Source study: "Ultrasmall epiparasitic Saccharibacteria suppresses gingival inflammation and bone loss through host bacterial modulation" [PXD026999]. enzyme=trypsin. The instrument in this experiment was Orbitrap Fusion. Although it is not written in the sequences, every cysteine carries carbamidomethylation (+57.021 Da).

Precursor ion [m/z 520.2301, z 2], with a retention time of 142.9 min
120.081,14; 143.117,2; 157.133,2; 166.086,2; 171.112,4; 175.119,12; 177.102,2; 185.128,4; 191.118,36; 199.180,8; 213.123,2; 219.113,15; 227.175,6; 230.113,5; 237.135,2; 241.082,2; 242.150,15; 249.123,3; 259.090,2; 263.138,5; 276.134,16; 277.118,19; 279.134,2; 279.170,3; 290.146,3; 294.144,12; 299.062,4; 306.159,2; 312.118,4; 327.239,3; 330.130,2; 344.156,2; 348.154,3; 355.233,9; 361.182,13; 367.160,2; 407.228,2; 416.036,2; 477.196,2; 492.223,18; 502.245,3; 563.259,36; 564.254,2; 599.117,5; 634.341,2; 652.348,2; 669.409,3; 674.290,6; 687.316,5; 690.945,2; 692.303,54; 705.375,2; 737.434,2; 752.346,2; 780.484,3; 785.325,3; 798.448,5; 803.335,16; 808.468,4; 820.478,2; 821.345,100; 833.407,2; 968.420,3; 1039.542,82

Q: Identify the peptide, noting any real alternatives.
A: AFEEAMADR
Confidence: very strong

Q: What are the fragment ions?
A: imm F at 120.081 | y1 at 175.119 | a2 at 191.118 | b2 at 219.113 | EE-H2O internal at 241.082 | FE-CO internal at 249.123 | EE internal at 259.090 | FE internal at 277.118 | y2 at 290.146 | EEA-H2O internal at 312.118 | EEA internal at 330.130 | y3-NH3 at 344.156 | b3 at 348.154 | y3 at 361.182 | b4 at 477.196 | y4 at 492.223 | y5 at 563.259 | y6-H2O at 674.290 | y6 at 692.303 | y7-H2O at 803.335 | y7 at 821.345 | y8 at 968.420